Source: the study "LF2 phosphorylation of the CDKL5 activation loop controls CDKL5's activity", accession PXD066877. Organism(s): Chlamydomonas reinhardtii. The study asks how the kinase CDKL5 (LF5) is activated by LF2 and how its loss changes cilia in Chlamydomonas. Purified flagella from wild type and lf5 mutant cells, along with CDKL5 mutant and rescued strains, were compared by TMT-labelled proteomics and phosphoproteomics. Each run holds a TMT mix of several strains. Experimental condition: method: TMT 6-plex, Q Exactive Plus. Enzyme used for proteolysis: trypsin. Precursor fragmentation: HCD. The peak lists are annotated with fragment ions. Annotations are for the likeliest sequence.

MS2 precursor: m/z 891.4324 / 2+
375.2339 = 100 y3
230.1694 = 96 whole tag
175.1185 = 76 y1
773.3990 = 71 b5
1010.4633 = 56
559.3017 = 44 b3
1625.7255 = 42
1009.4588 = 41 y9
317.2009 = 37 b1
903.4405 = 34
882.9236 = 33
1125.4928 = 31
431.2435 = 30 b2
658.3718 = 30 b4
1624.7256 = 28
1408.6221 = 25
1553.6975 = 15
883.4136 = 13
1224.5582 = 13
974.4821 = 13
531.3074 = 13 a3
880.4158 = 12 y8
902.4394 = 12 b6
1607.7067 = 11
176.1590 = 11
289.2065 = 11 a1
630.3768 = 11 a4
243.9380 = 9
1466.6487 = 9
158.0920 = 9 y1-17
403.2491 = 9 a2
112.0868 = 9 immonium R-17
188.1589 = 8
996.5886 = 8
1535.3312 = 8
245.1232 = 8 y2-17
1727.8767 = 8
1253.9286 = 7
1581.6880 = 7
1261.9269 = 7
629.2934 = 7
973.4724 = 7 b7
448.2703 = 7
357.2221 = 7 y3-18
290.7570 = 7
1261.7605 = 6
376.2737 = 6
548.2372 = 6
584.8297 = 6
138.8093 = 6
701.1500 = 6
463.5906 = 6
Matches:
1. (tmt)-SNQVDEASMTDLSR, 99%
Formula: C68[13C]4H121N20[15N]O29S
Calculated monoisotopic mass: 1780.8464 Da
Precursor mass error: +2.1 ppm
Intensity explained: 58%
Bonds covered: 9 of 13
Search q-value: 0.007
Protein's organism: Chlamydomonas reinhardtii
Order taken from the database: S8-D11, L12-S13